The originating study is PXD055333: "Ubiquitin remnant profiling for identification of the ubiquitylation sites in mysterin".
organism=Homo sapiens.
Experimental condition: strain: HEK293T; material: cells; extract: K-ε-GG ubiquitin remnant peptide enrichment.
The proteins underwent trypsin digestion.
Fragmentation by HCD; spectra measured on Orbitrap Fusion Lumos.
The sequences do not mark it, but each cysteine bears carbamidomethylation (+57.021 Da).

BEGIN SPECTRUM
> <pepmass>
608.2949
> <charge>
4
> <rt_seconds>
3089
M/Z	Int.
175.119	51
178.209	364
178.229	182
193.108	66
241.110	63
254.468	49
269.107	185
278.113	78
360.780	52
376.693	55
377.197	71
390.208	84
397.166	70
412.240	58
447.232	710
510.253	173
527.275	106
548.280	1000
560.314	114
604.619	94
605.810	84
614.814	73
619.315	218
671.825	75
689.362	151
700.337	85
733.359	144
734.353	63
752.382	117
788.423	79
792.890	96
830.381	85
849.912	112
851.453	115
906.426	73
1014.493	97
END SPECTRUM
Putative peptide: HMAGLK[GG]VYNVDGPSNNATGQSR
P(correct): 99%
Modified residues: a diglycine remnant of ubiquitin on K6
Precursor error: -0.0 ppm
Backbone bonds with an ion: 13 of 21
Protein match: Vang-like protein 1 (VANGL1, Q8TAA9)
Protein positions: 305-326
Protein's organism: Homo sapiens
Precursor neutral mass: 2429.150 Da
Residues the ladder does not order: H1-M2, A3-G4, Y8-D11, P13-N15, Q20-S21
Peaks accounted for: y(1) at 175.119, a(2) at 241.110, b(2) at 269.107, internal YN at 278.113, b(6)++ at 376.693, y(3) at 390.208, b(4) at 397.166, y(4) at 447.232, b(5) at 510.253, y(5) at 548.280, b(16)+++ at 604.619, b(10)-NH3++ at 605.810, y(6) at 619.315, b(11)++ at 671.825, b(12)++ at 700.337, y(7) at 733.359, b(6) at 752.382, y(8)-NH3 at 830.381, b(7) at 851.453, b(16)++ at 906.426